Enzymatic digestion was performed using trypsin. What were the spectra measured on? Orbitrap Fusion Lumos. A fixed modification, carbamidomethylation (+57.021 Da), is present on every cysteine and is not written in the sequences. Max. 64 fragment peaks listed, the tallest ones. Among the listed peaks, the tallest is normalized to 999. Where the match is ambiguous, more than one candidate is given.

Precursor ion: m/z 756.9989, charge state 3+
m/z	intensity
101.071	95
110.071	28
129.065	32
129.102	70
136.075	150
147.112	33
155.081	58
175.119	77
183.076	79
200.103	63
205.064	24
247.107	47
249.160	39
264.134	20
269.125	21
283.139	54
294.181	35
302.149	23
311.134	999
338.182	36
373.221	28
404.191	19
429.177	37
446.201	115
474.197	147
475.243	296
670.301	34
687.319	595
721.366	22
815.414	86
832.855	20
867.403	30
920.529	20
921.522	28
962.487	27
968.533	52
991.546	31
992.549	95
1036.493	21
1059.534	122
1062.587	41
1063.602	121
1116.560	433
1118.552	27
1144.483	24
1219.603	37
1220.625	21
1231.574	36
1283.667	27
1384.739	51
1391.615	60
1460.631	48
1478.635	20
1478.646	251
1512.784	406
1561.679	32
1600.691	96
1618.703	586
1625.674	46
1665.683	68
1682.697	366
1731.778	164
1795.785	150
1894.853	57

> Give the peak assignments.
175.119 -> y1 | 338.182 -> y2 | 475.243 -> y3 | 687.319 -> y5 | 815.414 -> y6 | 962.487 -> y7 | 1059.534 -> y8 | 1116.560 -> y9 | 1231.574 -> y10 | 1391.615 -> y11 | 1478.646 -> y12 | 1625.674 -> y13 | 1682.697 -> y14 | 1795.785 -> y15 | 183.076 -> b2 | 311.134 -> b3 | 474.197 -> b4 | 1460.631 -> y12-H2O | 1561.679 -> y13-CH4SO | 1618.703 -> y14-CH4SO | 1665.683 -> y14-NH3 | 832.855 -> y14-H2O++ | 1731.778 -> y15-CH4SO | 1894.853 -> y16-CH4SO | 155.081 -> a2 | 283.139 -> a3 | 446.201 -> a4 | 200.103 -> AQ internal | 205.064 -> GM[+15.9949] internal | 302.149 -> GPF internal | 373.221 -> PFK internal | 101.071 -> imm(Q) | 110.071 -> imm(H) | 136.075 -> imm(Y)

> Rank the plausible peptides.
[-17.0265]-QAQYLGM[+15.9949]SCDGPFKPDHYR - 99%

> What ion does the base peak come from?
You are looking at b3 at m/z 311.134, which corresponds to the first 3 residues (QAQ), charge 1+.